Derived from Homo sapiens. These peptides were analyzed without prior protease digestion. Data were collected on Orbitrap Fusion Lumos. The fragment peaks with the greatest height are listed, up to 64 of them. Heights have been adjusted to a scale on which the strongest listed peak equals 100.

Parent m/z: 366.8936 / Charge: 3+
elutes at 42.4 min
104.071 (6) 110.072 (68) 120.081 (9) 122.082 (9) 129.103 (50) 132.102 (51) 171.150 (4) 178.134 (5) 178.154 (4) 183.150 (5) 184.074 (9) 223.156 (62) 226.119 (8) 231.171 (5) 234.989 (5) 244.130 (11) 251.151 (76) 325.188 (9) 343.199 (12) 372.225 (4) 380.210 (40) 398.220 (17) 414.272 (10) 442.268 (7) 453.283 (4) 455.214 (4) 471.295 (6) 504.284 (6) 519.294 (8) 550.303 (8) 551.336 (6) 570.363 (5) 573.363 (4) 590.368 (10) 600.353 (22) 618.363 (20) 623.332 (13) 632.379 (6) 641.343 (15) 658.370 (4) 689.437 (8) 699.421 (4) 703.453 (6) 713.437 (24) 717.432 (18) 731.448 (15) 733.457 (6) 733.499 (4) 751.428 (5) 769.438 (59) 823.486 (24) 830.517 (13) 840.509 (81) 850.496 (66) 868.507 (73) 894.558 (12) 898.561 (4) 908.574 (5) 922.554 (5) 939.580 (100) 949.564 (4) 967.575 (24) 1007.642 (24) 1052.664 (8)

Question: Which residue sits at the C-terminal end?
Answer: It is leucine or isoleucine (L/I).

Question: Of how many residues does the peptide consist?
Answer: 9 amino acid residues.

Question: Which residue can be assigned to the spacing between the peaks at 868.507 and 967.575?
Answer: The gap amounts to 99.068; the matching residue is valine (V) at residue mass 99.068.

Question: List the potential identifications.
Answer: HLFKDKVVL
Estimated confidence: 0.90
Could also be: HIFKDKVVL, 0.10

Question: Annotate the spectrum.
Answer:
110.072,immonium H
120.081,immonium F
132.102,y1
223.156,a2
231.171,y2
244.130,int KD
251.151,b2
343.199,int DKV
372.225,int KDK
380.210,b3-H2O
398.220,b3
442.268,int DKVV
471.295,int KDKV
504.284,int LFKD
519.294,int FKDK
573.363,y5
623.332,b5-H2O
641.343,b5
751.428,b6-H2O
769.438,b6
830.517,y7-H2O
840.509,a7
850.496,b7-H2O
868.507,b7
939.580,a8
949.564,b8-H2O
967.575,b8

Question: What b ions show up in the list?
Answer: b2, b3, b5, b6, b7 and b8.

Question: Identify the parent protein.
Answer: Protein arginine N-methyltransferase 1 (PRMT1, Q99873), residues 85 to 93; the same sequence is also encoded elsewhere (other genes: 1).

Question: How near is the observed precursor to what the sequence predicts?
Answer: With a calculated m/z of 366.8938, the error comes to -0.7 ppm.